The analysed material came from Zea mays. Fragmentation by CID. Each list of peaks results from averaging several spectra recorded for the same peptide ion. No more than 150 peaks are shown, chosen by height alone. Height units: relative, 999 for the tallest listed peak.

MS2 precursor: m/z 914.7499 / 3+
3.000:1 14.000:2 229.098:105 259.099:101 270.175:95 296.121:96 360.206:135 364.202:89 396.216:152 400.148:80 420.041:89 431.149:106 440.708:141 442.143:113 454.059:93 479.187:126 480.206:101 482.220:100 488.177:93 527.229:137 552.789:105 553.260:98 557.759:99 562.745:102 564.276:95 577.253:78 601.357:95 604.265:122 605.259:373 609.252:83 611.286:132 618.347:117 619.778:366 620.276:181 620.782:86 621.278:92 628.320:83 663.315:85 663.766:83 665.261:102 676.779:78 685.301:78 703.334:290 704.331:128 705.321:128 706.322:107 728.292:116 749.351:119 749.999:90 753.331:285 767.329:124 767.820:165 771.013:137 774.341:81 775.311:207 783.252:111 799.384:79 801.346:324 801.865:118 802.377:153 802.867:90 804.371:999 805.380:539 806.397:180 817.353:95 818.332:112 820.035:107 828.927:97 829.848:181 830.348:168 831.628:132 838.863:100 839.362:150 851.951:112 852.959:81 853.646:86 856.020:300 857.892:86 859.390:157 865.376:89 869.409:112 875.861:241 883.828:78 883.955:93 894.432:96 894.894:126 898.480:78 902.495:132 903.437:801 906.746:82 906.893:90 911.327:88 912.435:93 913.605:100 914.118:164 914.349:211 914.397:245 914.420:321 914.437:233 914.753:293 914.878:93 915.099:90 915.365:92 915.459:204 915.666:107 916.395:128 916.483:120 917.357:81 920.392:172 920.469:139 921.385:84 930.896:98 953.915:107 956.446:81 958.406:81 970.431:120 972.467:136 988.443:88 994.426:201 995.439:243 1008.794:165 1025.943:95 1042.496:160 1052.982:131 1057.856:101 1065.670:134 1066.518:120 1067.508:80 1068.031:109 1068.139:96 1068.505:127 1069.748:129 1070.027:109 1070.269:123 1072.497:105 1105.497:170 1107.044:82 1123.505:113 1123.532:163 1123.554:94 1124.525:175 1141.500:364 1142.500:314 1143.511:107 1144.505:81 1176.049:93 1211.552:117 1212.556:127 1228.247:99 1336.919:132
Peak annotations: 360.206 [y4] | 604.265 [y6 +DE] | 703.334 [y7 +V] | 804.371 [y8 +T] | 903.437 [y9 +V] | 1066.518 [y10 +Y] | 1123.532 [y11 +G] | 801.346 [y15++] | 396.216 [b4] | 994.426 [b10] | 1141.500 [b11 +F] | 685.301 [y7-H2O] | 1105.497 [y11-H2O] | 553.260 [y11-H2O++] | 705.321 [b7-H2O] | 1123.505 [b11-H2O] | 1124.525 [b11-NH3] | 479.187 [PMYS internal] | 704.331 [y7 13C] | 706.322 [b7-H2O 13C] | 805.380 [y8 13C] | 995.439 [b10 13C] | 1067.508 [y10 13C] | 1142.500 [b11 13C] | 1143.511 [b11 13C2] | 1144.505 [b11 13C3]
Sequence: LPGQPDDGVDFPMYSGYVTVDEGAGR - very likely, 90%
PTMs: none; Explained intensity: 29%; Bonds covered: 10 of 25; Stretches of unproven order: L1-Q4, P5-D10, P12-S15, D21-E22, G23-R26